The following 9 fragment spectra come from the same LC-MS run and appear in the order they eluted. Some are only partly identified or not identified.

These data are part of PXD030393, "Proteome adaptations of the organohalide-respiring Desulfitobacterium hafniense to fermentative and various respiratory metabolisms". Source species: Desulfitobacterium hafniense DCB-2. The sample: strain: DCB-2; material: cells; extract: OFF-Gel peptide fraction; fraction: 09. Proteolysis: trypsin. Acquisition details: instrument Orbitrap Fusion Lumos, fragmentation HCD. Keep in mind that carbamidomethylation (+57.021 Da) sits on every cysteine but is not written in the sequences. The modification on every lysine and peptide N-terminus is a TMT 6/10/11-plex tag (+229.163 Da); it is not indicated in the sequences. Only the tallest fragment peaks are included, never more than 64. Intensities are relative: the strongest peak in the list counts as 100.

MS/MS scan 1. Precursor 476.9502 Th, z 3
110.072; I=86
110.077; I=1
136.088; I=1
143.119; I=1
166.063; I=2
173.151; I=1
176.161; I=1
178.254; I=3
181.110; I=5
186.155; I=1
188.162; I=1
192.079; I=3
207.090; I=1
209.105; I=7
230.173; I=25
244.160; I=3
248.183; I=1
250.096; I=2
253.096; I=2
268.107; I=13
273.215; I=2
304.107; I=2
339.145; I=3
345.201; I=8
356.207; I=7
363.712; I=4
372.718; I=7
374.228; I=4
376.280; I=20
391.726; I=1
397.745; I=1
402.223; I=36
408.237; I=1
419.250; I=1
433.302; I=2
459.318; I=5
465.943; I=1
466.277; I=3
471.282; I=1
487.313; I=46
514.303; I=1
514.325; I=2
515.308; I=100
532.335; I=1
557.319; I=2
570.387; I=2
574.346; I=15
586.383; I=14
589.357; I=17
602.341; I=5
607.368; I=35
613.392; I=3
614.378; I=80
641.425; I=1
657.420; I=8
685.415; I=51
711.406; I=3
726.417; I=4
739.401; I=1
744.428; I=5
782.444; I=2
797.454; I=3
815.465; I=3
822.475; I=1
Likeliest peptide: unknown

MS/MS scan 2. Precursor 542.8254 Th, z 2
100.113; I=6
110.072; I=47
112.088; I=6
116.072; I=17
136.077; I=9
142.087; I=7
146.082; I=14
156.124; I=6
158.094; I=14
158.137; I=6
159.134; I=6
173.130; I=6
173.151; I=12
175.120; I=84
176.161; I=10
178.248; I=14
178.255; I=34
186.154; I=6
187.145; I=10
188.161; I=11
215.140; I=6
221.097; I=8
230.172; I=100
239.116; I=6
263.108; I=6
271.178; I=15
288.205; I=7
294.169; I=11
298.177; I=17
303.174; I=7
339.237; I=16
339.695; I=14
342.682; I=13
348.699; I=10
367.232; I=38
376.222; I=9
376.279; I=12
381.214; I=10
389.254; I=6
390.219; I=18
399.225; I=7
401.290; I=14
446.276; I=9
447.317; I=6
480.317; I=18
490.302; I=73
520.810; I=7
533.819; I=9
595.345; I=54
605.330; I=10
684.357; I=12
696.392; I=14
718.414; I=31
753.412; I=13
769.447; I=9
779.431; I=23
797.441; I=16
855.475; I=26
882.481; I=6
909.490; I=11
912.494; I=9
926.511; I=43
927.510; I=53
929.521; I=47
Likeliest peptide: HLDTTIR (prob. 99%)
Peak identities: Imm-H at 110.072, Imm-R-NH3 at 112.088, y1-NH3 at 158.094, y1 at 175.120, TI-CO internal at 187.145, TI internal at 215.140, cleaved tag at 230.172, y2-NH3 at 271.178, y2 at 288.205, a1 at 339.237, b4-H2O++ at 339.695, b4++ at 348.699, b1 at 367.232, y3 at 389.254, b5-H2O++ at 390.219, b5++ at 399.225, b2 at 480.317, y4 at 490.302, precursor-H2O++ at 533.819, b3 at 595.345, y5 at 605.330, b4 at 696.392, y6 at 718.414, a5 at 769.447, b5-H2O at 779.431, b5 at 797.441

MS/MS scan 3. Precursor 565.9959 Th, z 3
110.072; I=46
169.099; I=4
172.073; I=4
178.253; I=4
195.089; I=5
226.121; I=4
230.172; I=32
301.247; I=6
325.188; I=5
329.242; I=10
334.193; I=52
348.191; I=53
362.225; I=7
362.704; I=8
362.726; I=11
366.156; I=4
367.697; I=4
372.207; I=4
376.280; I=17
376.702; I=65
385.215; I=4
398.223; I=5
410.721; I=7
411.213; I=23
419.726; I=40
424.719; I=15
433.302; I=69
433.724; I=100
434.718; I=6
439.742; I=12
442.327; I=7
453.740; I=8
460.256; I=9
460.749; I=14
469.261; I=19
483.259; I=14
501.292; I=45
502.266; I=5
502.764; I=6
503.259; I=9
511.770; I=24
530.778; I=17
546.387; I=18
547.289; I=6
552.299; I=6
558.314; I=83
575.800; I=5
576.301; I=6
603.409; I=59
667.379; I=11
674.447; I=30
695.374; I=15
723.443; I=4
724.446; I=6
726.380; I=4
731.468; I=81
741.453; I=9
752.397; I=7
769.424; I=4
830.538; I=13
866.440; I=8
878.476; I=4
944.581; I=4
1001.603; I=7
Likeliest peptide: VGDGHGNVGAGLGK (prob. 99%)
Peak identities: Imm-H at 110.072, GN internal at 172.073, GH internal at 195.089, cleaved tag at 230.172, a1 at 301.247, b1 at 329.242, b5++ at 348.191, GHGN internal at 366.156, b6-H2O++ at 367.697, y1 at 376.280, b6++ at 376.702, b7-H2O++ at 424.719, y2 at 433.302, b7++ at 433.724, b8++ at 483.259, b3 at 501.292, b9-H2O++ at 502.764, b9-NH3++ at 503.259, b9++ at 511.770, y3 at 546.387, b10++ at 547.289, b4 at 558.314, b11++ at 575.800, b11++ M+1 at 576.301, y4 at 603.409, a5 at 667.379, y5 at 674.447, b5 at 695.374, y6 at 731.468, b6 at 752.397, y7 at 830.538, b7 at 866.440, y8 at 944.581, y9 at 1001.603

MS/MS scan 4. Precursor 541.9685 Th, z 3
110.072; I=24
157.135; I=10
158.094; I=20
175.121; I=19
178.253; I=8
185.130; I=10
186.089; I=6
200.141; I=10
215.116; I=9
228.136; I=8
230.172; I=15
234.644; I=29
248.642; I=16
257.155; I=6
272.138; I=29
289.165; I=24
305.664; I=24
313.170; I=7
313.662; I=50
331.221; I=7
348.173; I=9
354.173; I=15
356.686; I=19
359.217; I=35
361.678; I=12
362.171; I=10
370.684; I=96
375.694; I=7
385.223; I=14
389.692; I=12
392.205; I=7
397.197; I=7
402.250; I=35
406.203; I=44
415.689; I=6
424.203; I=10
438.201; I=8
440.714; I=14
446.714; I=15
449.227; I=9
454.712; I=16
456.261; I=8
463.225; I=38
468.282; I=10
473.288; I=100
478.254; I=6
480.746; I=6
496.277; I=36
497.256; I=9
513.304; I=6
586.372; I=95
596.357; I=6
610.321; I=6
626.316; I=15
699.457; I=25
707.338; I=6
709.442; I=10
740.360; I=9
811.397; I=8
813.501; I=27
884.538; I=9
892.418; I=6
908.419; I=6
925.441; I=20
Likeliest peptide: unassigned

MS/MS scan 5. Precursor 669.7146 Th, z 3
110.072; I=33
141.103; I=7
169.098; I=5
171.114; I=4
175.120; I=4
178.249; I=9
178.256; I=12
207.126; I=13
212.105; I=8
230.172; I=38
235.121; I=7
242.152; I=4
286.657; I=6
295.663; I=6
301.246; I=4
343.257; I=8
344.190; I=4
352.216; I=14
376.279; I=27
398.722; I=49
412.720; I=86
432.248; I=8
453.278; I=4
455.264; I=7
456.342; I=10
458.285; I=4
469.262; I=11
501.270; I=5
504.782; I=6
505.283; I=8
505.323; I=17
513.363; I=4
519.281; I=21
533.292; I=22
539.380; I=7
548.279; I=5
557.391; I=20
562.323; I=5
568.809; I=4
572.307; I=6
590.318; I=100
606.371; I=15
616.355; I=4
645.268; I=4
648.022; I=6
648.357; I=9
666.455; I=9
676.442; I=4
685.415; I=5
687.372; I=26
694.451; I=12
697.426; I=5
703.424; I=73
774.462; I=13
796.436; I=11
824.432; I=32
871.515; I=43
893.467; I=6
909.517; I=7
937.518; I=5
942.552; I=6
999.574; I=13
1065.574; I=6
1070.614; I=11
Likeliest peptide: W(ox)SAPHIAGAPAPTEK (prob. 75%)
Peak identities: Imm-H at 110.072, AP-CO internal at 141.103, AP internal at 169.098, PH-CO internal at 207.126, cleaved tag at 230.172, PH internal at 235.121, IAG internal at 242.152, y4++ at 352.216, y1 at 376.279, b5++ at 412.720, b1 at 432.248, b6++ at 469.262, b2-H2O at 501.270, b7++ at 504.782, y2 at 505.323, b2 at 519.281, b8++ at 533.292, a3 at 562.323, b9++ at 568.809, b3-H2O at 572.307, b3 at 590.318, y3 at 606.371, y4-H2O at 685.415, b4 at 687.372, y4 at 703.424, y5 at 774.462, a5 at 796.436, b5 at 824.432, y6 at 871.515, a6 at 909.517, b6 at 937.518, y7 at 942.552, y8 at 999.574, b8 at 1065.574, y9 at 1070.614

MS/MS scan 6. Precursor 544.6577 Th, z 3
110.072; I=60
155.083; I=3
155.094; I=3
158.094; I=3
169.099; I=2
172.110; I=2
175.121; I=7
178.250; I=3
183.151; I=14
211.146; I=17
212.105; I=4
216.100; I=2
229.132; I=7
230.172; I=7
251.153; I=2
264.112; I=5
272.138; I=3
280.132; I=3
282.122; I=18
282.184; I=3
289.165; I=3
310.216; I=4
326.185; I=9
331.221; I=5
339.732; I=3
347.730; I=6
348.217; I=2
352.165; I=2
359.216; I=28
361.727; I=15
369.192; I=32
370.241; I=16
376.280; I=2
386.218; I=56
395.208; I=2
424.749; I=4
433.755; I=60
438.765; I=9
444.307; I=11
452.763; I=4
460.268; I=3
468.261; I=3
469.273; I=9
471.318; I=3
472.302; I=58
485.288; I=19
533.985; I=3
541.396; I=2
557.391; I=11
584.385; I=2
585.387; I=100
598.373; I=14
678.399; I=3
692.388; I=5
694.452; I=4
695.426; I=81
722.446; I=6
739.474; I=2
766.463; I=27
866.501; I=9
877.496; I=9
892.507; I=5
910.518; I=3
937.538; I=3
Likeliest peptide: unassigned

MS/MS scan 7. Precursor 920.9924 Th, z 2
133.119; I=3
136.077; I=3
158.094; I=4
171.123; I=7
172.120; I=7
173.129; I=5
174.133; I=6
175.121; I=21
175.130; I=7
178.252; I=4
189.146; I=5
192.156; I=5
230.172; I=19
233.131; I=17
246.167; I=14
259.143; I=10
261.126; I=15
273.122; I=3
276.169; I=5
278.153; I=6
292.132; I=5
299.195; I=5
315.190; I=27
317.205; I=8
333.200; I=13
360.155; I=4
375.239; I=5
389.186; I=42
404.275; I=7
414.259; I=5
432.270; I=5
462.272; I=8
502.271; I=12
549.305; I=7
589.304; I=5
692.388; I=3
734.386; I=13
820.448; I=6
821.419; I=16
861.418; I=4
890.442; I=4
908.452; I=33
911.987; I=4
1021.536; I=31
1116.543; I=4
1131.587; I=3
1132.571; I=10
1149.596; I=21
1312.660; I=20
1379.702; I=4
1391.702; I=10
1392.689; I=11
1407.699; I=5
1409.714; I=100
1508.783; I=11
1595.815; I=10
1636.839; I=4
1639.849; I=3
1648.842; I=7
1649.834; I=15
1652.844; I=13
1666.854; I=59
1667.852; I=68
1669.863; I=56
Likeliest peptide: unknown

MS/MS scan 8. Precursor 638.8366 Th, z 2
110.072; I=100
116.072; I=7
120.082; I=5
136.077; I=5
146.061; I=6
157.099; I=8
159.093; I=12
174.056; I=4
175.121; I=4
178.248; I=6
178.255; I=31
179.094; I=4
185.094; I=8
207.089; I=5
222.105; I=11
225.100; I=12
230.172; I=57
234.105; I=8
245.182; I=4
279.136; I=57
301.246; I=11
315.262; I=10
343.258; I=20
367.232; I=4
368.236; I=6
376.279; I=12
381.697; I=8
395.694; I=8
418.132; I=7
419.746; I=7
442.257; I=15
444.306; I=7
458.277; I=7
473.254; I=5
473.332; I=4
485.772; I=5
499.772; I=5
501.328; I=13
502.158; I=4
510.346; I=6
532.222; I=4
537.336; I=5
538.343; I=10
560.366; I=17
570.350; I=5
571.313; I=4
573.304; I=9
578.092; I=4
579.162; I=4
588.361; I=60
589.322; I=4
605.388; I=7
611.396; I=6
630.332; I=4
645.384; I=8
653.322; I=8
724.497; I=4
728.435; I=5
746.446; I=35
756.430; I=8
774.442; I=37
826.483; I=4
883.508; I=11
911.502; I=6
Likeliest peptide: ITGSWHSPY (prob. 99%)
Peak identities: Imm-H at 110.072, Imm-Y at 136.077, SP-CO internal at 157.099, Imm-W at 159.093, SP internal at 185.094, HS-H2O internal at 207.089, HS internal at 225.100, cleaved tag at 230.172, y2 at 279.136, a1 at 315.262, b1 at 343.258, b2 at 444.306, a3 at 473.332, b7++ at 499.772, b3 at 501.328, a4 at 560.366, b4-H2O at 570.350, b4 at 588.361, a5 at 746.446, b5-H2O at 756.430, b5 at 774.442, a6 at 883.508, b6 at 911.502

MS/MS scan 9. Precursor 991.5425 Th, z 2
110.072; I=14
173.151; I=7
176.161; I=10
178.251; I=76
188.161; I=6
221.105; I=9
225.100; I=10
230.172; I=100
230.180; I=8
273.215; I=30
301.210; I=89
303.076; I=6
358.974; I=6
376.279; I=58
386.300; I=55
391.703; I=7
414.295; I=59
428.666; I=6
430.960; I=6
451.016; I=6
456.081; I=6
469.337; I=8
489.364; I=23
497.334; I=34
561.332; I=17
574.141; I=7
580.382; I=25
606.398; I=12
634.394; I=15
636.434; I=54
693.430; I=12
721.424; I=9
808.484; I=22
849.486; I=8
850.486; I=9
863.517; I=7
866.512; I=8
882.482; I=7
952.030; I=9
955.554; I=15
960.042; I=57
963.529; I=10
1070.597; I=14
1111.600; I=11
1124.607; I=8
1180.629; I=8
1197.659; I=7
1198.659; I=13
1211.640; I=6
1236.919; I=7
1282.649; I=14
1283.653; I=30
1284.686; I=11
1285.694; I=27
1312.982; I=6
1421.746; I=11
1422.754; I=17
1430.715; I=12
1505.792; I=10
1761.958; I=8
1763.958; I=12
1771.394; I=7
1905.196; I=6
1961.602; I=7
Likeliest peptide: AIM(ox)HSQNFGDFLK (prob. 99%)
Peak identities: Imm-H at 110.072, cleaved tag at 230.172, a1 at 273.215, b1 at 301.210, y1 at 376.279, a2 at 386.300, b2 at 414.295, y2 at 489.364, b3-CH4SO at 497.334, b3 at 561.332, b4-CH4SO at 634.394, y3 at 636.434, b5-CH4SO at 721.424, y5 at 808.484, b6-CH4SO at 849.486, y6 at 955.554, b7-CH4SO at 963.529, y8-NH3 at 1180.629, y8 at 1197.659, b10-CH4SO at 1282.649, y9 at 1284.686, y10 at 1421.746, y10 M+1 at 1422.754